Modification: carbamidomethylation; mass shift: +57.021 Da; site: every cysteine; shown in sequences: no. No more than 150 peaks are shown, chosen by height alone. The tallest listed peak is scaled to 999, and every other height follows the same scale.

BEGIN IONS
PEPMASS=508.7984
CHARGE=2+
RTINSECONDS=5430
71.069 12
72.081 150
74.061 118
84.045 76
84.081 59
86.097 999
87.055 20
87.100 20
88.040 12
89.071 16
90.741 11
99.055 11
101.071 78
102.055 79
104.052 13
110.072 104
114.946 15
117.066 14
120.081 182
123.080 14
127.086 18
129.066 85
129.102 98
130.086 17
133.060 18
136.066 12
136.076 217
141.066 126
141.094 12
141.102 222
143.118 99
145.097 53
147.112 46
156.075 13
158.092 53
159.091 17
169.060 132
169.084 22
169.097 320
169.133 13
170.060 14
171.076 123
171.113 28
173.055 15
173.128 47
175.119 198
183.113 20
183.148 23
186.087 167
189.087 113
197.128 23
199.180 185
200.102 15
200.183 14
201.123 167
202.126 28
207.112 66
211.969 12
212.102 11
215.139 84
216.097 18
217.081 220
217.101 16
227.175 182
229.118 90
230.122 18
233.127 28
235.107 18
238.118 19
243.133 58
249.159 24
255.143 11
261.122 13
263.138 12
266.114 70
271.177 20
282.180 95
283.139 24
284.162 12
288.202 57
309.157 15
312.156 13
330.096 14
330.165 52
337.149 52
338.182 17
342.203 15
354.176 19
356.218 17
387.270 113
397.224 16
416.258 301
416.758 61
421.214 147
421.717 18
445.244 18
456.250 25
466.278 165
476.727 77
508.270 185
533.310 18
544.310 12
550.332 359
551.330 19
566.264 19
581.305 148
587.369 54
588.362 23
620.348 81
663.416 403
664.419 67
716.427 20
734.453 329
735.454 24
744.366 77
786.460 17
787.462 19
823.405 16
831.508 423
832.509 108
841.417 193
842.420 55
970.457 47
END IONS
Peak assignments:
- y1+, 175.12
- y2+, 288.20
- y3+, 387.27
- y4+, 550.33
- y5+, 663.42
- y6+, 734.45
- y7+, 831.51
- y7++, 416.26
- b2+, 186.09
- b3+, 283.14
- b4+, 354.18
- y2-NH3+, 271.18
- y4-NH3+, 533.31
- b2-NH3+, 169.06
- b3-NH3+, 266.11
- b4-NH3+, 337.15
- a2+, 158.09
- a3+, 255.14
- PA-CO internal, 141.10
- PA internal, 169.10
- NP internal, 212.10
- YV internal, 263.14
- PAL internal, 282.18
- PALY internal, 445.24
- PALYV internal, 544.31
- imm V, 72.08
- imm L/I, 86.10
- imm N, 87.06
- imm Y, 136.08
- imm L/I iso1, 87.10
- y7++ iso1, 416.76
- y5+ iso1, 664.42
- y6+ iso1, 735.45
- y7+ iso1, 832.51
Rank 1: ANPALYVLR
Reliability: confident
Calculated mass: 1015.5815 Da | Precursor mass error: +0.8 ppm | Intensity explained: 52% | Bonds covered: 7 of 8 | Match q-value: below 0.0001 | Protein: Pre-mRNA-processing-splicing factor 8 (Prpf8, Q99PV0) | Protein positions: 1736-1744 | Organism: Mus musculus | Measured neutral mass: 1015.582 Da

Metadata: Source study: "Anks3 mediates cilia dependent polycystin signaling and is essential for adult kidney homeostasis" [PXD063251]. Sample: Mus musculus. The study asks how Anks3 mediates cilia-dependent polycystin signaling in the kidney. Anks3 was immunoprecipitated from primary kidney cell cultures of an inducible Pkd1 conditional mouse line, with (Pkd1 knockout) or without (wild type) in vitro doxycycline induction, three mice each. The Anks3 interactors and phosphorylation changes were compared by label-free proteomics. Experimental condition: strain: Pkd1 flox/flox; Pax8rtTA; TetOCre; material: primary kidney cell culture; extract: anti-Anks3 immunoprecipitate, 75 kDa gel band. Proteolytic enzyme: trypsin. Spectra were acquired on Q Exactive Plus.